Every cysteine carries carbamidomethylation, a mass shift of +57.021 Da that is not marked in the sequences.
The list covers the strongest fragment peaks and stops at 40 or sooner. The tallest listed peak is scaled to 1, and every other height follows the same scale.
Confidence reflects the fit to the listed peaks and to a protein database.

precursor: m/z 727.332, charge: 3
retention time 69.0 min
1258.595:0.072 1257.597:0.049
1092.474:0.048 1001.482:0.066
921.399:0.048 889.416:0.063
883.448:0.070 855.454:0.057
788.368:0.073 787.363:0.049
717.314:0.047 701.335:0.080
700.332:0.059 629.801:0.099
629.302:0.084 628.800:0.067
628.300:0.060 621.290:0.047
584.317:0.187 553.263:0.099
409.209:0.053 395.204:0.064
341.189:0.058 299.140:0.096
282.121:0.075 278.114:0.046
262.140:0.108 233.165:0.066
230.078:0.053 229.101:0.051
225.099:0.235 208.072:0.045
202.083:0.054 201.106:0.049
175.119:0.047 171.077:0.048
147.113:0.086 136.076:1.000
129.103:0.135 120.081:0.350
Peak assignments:
147.11: y1 +K
262.14: y2 +D
717.31: y5 +YYE
921.40: y7 +GF
584.32: b5
341.19: b6(2+) +P
883.45: b8 +MA
129.10: y1-H2O
621.29: b11-H2O(2+)
855.45: a8
201.11: PM-CO internal
202.08: ND-CO internal
229.10: PM internal
230.08: ND internal
120.08: imm. F
136.08: imm. Y
Top hit: ERGLQPMAFNDGFYYEDK, 90%
Modified residues: none; Monoisotopic mass: 2178.9681 Da; Matched intensity: 58%; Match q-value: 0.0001; Precursor neutral mass: 2178.974 Da

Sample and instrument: Digestion protease: trypsin. These are HCD spectra acquired on Orbitrap Fusion Lumos.